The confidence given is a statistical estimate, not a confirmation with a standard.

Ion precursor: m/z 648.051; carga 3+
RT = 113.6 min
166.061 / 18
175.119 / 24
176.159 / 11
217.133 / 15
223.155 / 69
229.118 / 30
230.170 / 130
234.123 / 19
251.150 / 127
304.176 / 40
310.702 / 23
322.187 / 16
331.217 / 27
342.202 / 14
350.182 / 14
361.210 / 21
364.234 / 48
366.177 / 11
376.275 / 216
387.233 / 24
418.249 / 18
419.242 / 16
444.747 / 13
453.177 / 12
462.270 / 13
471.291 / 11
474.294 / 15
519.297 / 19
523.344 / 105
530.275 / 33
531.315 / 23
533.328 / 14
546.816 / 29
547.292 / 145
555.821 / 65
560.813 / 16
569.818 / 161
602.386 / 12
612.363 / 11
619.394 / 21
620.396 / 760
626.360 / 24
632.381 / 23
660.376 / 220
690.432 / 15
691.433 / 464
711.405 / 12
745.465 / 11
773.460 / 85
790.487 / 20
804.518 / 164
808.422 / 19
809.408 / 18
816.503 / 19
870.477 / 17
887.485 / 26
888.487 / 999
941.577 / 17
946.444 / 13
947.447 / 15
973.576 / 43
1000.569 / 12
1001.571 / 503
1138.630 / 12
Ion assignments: 376.28 y1; 523.34 y2; 620.40 y3; 310.70 y3^2+; 691.43 y4; 804.52 y5; 941.58 y6; 471.29 y6^2+; 331.22 b1; 418.25 b2; 547.29 b3; 660.38 b4; 773.46 b5; 888.49 b6; 1001.57 b7; 1138.63 b8; 569.82 b8^2+; 626.36 b9^2+; 602.39 y3-H2O; 870.48 b6-H2O; 560.81 b8-H2O^2+; 519.30 a3; 632.38 a4; 745.47 a5; 973.58 a7; 223.16 internal LH-CO; 229.12 internal LD; 251.15 internal LH; 322.19 internal HLA; 342.20 internal LLD; 364.23 internal LHL; 366.18 internal DLH; 419.24 internal HLAP; 230.17 intact tag
Proposed peptide: (tmt)-TSELLDLHLAPFK(tmt)
Est. probability: 99%
Also possible: none
PTMs: a TMT 6/10/11-plex tag on the N-terminus and a TMT 6/10/11-plex tag on K13
Elemental formula: C85[13C]8H150N18[15N]2O24
Matched intensity: 88%
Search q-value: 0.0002
Residues whose order the peaks leave open: none

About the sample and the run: Taxonomy: Drosophila melanogaster. Proteolysis was carried out with trypsin. How were the spectra acquired? On Orbitrap Fusion, using HCD.